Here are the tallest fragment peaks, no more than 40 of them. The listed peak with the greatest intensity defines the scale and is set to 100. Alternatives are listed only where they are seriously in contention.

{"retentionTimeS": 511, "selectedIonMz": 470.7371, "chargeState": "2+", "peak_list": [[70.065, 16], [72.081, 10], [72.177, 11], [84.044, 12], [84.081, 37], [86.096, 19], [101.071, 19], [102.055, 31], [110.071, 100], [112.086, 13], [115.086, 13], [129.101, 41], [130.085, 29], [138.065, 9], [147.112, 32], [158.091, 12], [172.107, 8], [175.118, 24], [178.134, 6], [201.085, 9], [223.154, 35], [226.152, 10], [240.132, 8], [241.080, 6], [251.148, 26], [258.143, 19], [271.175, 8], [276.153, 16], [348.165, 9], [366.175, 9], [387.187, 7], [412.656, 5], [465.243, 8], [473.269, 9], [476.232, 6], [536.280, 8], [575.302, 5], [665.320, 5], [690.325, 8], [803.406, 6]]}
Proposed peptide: HLDVAEEK, probability 0.99
PTMs: none
Formula: C40H65N11O15
Calculated monoisotopic mass: 939.4662 Da
Mass error: -6.9 ppm
Explained intensity: 73%
Bonds covered: 7 of 7
Species: Nitrospira moscoviensis
Precursor neutral mass: 939.460 Da
Order taken from the database: none
Ion assignments: 72.081 is V immonium, 84.044 is E-H2O immonium, 84.081 is K-NH3 immonium, 86.096 is L/I immonium, 102.055 is E immonium, 110.071 is H immonium, 129.101 is y1-H2O, 130.085 is y1-NH3, 147.112 is y1, 201.085 is AE internal, 223.154 is a2, 251.148 is b2, 258.143 is y2-H2O, 276.153 is y2, 348.165 is b3-H2O, 366.175 is b3, 387.187 is y3-H2O, 465.243 is b4, 476.232 is y4, 536.280 is b5, 575.302 is y5, 665.320 is b6, 690.325 is y6, 803.406 is y7

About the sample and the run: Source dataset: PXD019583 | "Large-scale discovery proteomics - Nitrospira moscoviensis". The sample was obtained from Nitrospira moscoviensis. Sample details: run type: fraction series; strain: M-1; genome: NZ_CP011801.1; material: cells; medium: NOB mineral salts medium with nitrite; setting: membrane bioreactor, steady state; extract: soluble protein fraction, high pH reversed-phase fractionated; fraction: high pH fraction 1. Digest: trypsin. Instrument | Q Exactive.